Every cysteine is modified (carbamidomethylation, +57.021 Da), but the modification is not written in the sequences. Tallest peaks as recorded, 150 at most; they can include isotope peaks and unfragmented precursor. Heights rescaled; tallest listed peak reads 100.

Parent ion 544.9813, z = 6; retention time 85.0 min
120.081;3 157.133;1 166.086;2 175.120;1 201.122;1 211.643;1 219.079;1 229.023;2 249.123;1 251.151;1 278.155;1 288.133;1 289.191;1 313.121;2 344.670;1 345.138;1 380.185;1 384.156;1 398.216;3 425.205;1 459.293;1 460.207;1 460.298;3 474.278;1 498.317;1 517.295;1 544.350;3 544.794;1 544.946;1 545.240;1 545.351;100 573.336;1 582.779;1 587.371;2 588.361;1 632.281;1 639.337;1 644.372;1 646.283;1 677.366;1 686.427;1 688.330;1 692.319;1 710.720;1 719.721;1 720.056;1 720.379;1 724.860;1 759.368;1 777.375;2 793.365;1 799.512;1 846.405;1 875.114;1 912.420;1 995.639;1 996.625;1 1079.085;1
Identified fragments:
mz,ion
175.12,y1
474.28,y4
587.37,y5
686.43,y6
799.51,y7
995.64,y9
498.32,y9^2
639.34,b11^2
1079.09,b19^2
719.72,b19^3
720.06,b19^3+i
Matches:
- IEASRNELHNLLDKPQLQGIPVLVLGNKR - very likely, 90%
PTMs: none
Molecular formula: C144H246N44O42
Monoisotopic mass: 3263.8466 Da
Precursor mass error: -0.8 ppm
Matched intensity: 7%
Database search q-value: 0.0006
Source protein: ADP-ribosylation factor-like protein 8B (ARL8B, Q9NVJ2)
Residues: 104-132
Organism: Homo sapiens
Precursor neutral mass: 3263.844 Da

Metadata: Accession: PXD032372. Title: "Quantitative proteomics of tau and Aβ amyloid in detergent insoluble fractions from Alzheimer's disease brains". The material is from Homo sapiens. The proteins underwent trypsin digestion. Instrument and fragmentation method: Orbitrap Eclipse, HCD.